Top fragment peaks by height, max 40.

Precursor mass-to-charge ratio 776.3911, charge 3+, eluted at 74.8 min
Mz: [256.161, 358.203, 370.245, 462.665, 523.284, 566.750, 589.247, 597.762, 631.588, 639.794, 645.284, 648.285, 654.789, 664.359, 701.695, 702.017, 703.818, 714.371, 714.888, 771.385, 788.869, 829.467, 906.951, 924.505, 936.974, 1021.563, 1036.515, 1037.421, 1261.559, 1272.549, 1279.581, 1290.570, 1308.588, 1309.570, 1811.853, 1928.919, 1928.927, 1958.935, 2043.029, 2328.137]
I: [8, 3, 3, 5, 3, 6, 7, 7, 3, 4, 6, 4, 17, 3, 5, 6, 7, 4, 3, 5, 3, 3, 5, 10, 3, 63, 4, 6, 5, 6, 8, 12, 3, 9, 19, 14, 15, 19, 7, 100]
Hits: {"AALIFGNVKPGDAATLMDYTMK": "60%", "something unlisted": "40%"}
Fragment annotation: {"b3": 256.161, "y14 2+": 771.385, "y19 2+": 1036.515, "y17": 1811.853, "y18": 1958.935}

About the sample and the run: Peptides were produced with trypsin as the protease.